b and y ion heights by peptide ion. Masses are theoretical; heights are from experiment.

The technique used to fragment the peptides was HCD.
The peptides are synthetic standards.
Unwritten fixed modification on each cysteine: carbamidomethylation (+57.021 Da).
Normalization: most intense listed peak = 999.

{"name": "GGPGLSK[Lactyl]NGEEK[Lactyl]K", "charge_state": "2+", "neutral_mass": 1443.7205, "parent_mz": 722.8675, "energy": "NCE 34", "mz": [147.113, 212.103, 269.124, 347.229, 382.208, 469.241, 476.271, 605.314, 662.336, 665.846, 669.357, 694.357, 776.378, 976.495, 1063.527, 1176.611, 1233.632], "intensity": [528, 163, 469, 437, 170, 47, 163, 108, 463, 502, 46, 48, 433, 364, 999, 162, 241], "assignment": ["y1", "b3", "b4", "y2", "b5", "b6", "y3", "y4", "y5", "y11^2", "b7", "y12^2", "y6", "y7", "y8", "y9", "y10"]}

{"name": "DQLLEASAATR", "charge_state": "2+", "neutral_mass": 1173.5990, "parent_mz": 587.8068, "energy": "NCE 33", "mz": [175.119, 244.093, 276.167, 347.204, 357.177, 418.241, 470.261, 505.273, 576.310, 599.304, 705.353, 818.437, 931.521], "intensity": [192, 999, 30, 36, 341, 55, 28, 176, 404, 11, 753, 683, 452], "assignment": ["y1", "b2", "y2", "y3", "b3", "y4", "b4", "y5", "y6", "b5", "y7", "y8", "y9"]}

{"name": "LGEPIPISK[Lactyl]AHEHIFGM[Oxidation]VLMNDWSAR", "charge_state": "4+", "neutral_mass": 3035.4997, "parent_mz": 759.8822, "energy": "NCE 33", "mz": [171.113, 175.119, 246.156, 300.155, 333.188, 397.208, 510.292, 519.267, 634.294, 649.333, 748.337, 843.079, 879.378, 911.424, 973.496, 979.954, 992.462, 1023.030, 1091.530, 1115.530, 1159.046, 1215.588, 1264.115, 1295.587, 1442.656], "intensity": [634, 193, 61, 302, 106, 150, 159, 608, 196, 47, 749, 265, 999, 64, 144, 53, 490, 111, 221, 52, 188, 61, 427, 126, 76], "assignment": ["b2", "y1", "y2", "b3", "y3", "b4", "b5", "y4", "y5", "b17^3", "y6", "y21^3", "y7", "y15^2", "b17^2", "y16^2", "y8", "b18^2", "y9", "y18^2", "y19^2", "y20^2", "y21^2", "y11", "y12"]}

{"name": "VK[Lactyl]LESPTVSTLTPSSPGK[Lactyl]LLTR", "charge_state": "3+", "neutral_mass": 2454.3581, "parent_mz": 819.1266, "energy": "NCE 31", "mz": [175.119, 276.167, 300.192, 363.705, 389.251, 413.276, 414.229, 428.766, 463.763, 472.282, 502.335, 507.279, 515.798, 542.318, 564.325, 614.345, 614.848, 629.350, 664.869, 702.451, 726.403, 759.472, 800.427, 827.451, 856.525, 926.519, 943.557, 957.531, 977.523, 1013.551, 1030.589, 1114.599, 1127.642, 1227.683, 1228.690, 1328.731, 1341.774, 1442.821, 1529.853], "intensity": [79, 35, 346, 2, 48, 112, 71, 78, 83, 73, 52, 15, 2, 71, 241, 30, 155, 122, 22, 11, 19, 33, 4, 160, 267, 86, 134, 2, 10, 15, 164, 23, 999, 7, 282, 1, 25, 5, 2], "assignment": ["y1", "y2", "b2", "b6^2", "y3", "b3", "b7^2", "y7^2", "b8^2", "y8^2", "y4", "b9^2", "y9^2", "b4", "y10^2", "b11^2", "y11^2", "b5", "b12^2", "y5", "b6", "y6", "b15^2", "b7", "y7", "b8", "y8", "y18^2", "b18^2", "b9", "y9", "b10", "y10", "b11", "y11", "b12", "y12", "y13", "y14"]}

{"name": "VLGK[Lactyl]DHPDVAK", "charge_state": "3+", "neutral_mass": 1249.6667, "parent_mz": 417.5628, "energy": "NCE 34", "mz": [147.113, 159.113, 213.160, 218.150, 270.181, 317.218, 391.196, 432.245, 491.254, 519.764, 529.298, 576.306, 666.357, 781.384, 934.463, 981.500, 1038.521], "intensity": [620, 24, 275, 411, 33, 249, 70, 88, 82, 445, 670, 172, 999, 265, 112, 46, 110], "assignment": ["y1", "y3^2", "b2", "y2", "b3", "y3", "y7^2", "y4", "y8^2", "y9^2", "y5", "y10^2", "y6", "y7", "b8", "y8", "y9"]}

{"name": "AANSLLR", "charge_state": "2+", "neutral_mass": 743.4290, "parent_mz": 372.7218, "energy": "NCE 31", "mz": [143.081, 175.119, 244.663, 257.124, 288.203, 301.685, 337.203, 344.156, 401.287, 488.319, 570.325, 602.362, 673.399], "intensity": [511, 380, 6, 37, 296, 6, 33, 18, 208, 380, 6, 999, 151], "assignment": ["b2", "y1", "y4^2", "b3", "y2", "y5^2", "y6^2", "b4", "y3", "y4", "b6", "y5", "y6"]}

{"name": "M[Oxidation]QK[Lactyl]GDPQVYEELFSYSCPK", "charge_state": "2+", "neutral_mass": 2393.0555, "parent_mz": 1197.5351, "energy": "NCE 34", "mz": [147.113, 244.166, 276.101, 476.217, 533.239, 648.266, 873.377, 972.445], "intensity": [190, 853, 743, 999, 115, 593, 104, 117], "assignment": ["y1", "y2", "b2", "b3", "b4", "b5", "b7", "b8"]}